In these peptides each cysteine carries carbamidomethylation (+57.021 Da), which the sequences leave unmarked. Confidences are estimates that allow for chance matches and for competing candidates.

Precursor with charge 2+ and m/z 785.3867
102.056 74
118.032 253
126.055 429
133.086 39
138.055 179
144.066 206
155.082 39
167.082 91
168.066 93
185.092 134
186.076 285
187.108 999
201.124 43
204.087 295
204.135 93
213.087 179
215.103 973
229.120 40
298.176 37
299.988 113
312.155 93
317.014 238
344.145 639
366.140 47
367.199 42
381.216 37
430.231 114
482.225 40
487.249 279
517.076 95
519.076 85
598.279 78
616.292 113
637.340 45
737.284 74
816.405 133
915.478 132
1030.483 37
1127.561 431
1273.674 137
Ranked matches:
- DVEVPDVSLEGPEGK: very strong
Modifications: none; Chemical formula: C67H108N16O27; Theoretical neutral mass: 1568.7570 Da; Protein match: Neuroblast differentiation-associated protein AHNAK (AHNAK, Q09666); Species: Homo sapiens; Residues whose order the peaks leave open: D1-V2, P5-D6, S8-L9, P12-E13, G14-K15
Annotated peaks:
y2	204.14
y4	430.23
y5	487.25
y6	616.29
y8	816.41
y9	915.48
y11	1127.56
b2	215.10
b3	344.15
y6-H2O	598.28
a2	187.11
int. GP	155.08
int. PD-CO	185.09
int. SL	201.12
int. PD	213.09
int. VE	229.12
int. VPD	312.16
immonium E	102.06

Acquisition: Species: Homo sapiens. HEPES/NP-40 lysis, reduction, alkylation, in-solution trypsin digestion, C18 desalting, SCX fractionation, Fe-IMAC phosphopeptide enrichment; EASY-nLC C18 nano-LC on a Q Exactive, positive-mode DDA top-10 HCD, 110 min gradient. Recorded for this sample: material: primary macrophages; treatment: influenza A virus infection (H3N2 Udorn); time: 6 h; extract: phosphopeptide enrichment (iron affinity); method: Q Exactive positive DDA top10 HCD, 110 min gradient. How were the ions fragmented? By HCD.